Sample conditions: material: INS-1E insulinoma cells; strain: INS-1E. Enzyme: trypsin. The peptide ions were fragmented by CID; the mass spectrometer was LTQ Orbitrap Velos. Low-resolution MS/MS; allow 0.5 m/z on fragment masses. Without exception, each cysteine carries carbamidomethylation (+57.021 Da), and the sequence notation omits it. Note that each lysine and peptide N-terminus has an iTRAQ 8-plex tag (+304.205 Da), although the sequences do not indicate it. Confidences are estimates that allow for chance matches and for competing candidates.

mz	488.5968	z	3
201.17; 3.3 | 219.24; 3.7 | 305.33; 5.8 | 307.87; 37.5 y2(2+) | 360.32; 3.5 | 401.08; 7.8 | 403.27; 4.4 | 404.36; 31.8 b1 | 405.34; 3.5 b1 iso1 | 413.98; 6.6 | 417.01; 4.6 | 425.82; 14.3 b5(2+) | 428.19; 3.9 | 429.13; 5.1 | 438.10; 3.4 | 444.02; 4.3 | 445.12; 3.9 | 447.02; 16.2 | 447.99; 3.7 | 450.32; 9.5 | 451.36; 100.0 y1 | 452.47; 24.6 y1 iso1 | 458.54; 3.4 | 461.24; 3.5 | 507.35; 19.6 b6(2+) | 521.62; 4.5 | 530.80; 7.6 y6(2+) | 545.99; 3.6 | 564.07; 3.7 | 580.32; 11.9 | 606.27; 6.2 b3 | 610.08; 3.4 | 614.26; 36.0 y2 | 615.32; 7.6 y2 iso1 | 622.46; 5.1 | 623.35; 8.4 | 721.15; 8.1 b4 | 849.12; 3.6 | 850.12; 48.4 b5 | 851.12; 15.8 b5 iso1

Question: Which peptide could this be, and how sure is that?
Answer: VSDDEYK, 0.98